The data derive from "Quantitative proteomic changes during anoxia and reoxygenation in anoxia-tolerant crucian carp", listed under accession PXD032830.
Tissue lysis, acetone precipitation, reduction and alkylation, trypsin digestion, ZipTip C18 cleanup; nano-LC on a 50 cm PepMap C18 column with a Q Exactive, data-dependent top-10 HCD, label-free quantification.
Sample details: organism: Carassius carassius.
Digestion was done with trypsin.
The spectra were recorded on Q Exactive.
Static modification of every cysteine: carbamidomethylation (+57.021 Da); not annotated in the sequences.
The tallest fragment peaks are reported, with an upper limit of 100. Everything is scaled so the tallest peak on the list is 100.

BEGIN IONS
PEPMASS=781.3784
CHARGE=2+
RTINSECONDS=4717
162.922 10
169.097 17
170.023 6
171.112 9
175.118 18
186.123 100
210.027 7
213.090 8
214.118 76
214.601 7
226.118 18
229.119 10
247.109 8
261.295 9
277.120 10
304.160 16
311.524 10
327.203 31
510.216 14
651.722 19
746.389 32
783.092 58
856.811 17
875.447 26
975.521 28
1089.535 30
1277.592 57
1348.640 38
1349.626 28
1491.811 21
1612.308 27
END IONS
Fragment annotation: 175.12 = y(1), 304.16 = y(2), 875.45 = y(7), 1089.54 = y(9), 1277.59 = y(11), 1348.64 = y(12), 214.12 = b(2), 186.12 = a(2), 171.11 = internal-VA, 229.12 = internal-VE
Best candidate: NVAGMDVELTVEER (90%)
Modifications: none
Precursor mass error: -2.0 ppm
Backbone bonds with an ion: 6 of 13
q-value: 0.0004
Neutral mass: 1560.742 Da